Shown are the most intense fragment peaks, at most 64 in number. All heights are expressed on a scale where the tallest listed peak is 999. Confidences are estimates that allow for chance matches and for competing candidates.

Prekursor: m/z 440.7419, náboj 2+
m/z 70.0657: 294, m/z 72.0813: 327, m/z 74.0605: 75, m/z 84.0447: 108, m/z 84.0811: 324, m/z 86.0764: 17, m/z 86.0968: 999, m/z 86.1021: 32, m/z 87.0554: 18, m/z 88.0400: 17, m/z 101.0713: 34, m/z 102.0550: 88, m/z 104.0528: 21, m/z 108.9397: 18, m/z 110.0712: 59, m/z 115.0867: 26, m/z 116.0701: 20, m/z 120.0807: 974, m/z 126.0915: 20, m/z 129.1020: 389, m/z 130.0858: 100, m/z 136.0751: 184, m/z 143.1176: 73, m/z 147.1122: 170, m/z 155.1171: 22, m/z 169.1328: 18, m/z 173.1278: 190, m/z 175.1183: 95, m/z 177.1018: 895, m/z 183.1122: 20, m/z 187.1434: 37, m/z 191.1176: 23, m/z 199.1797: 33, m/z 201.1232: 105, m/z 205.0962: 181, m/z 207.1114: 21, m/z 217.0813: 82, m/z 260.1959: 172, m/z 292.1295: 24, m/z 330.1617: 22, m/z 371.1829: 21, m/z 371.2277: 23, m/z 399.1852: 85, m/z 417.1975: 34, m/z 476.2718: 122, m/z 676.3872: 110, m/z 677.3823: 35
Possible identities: {"GFSISELK": 0.95}
Mods: none
Elemental formula: C40H65N9O13
Theoretical neutral mass: 879.4702 Da
Bonds covered: 5 of 7
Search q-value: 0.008
Observed mass: 879.469 Da
Fragment ions: 147.1122 (y1) | 260.1959 (y2) | 476.2718 (y4) | 676.3872 (y6) | 205.0962 (b2) | 292.1295 (b3) | 129.1020 (y1-H2O) | 130.0858 (y1-NH3) | 371.2277 (y3-H2O) | 177.1018 (a2) | 173.1278 (int SI-CO) | 183.1122 (int SI-H2O) | 201.1232 (int SI) | 217.0813 (int SE) | 417.1975 (int SISE) | 84.0447 (imm(E-H2O)) | 84.0811 (imm(K-NH3)) | 86.0968 (imm(L/I)) | 102.0550 (imm(E)) | 120.0807 (imm(F))

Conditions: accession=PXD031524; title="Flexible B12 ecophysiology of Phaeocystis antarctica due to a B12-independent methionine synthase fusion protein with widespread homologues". Sample from Phaeocystis antarctica. The proteins were cleaved with trypsin. The measurements were made on Q Exactive.